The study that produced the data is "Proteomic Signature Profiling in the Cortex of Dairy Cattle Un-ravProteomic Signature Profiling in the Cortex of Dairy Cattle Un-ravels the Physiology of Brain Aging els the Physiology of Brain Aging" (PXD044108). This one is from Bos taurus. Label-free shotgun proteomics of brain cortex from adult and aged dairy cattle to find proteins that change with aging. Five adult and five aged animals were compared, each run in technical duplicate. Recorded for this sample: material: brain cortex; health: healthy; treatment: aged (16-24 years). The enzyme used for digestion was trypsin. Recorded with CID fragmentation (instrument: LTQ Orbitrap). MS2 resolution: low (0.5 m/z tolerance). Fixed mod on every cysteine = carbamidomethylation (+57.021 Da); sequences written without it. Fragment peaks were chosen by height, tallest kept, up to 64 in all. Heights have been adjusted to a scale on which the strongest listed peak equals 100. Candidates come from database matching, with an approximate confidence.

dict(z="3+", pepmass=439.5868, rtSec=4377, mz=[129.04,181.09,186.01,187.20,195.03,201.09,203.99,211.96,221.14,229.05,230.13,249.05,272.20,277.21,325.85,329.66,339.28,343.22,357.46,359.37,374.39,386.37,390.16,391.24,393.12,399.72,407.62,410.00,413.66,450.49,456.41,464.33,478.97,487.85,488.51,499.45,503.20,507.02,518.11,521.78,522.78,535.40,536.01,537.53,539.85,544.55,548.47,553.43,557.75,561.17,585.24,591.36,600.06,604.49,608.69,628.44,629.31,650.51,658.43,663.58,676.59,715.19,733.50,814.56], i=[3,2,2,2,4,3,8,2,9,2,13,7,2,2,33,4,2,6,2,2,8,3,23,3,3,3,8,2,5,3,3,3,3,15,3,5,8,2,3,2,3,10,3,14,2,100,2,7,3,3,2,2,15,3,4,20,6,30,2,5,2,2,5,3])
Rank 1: TQLLKETIGEGK [very strong, 99%]
Chemical formula: C57H101N15O20
Matched intensity: 50%
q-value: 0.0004
Protein match: Myelin-oligodendrocyte glycoprotein (MOG, P55803)
Protein positions: 97-108
Organism: Bos taurus
Observed mass: 1315.739 Da
Stretches of unproven order: T1-Q2, E6-T7, G9-E10, G11-K12
Interpreted peaks: y2+ at 203.99, y4+ at 390.16, y5+ at 503.20, y7+ at 733.50, y9++ at 487.85, y9+++ at 325.85, y10++ at 544.55, b2+ at 230.13, b3+ at 343.22, b4+ at 456.41, b7+ at 814.56, b8++ at 464.33, y10-H2O++ at 535.40, y4+ isotope at 391.24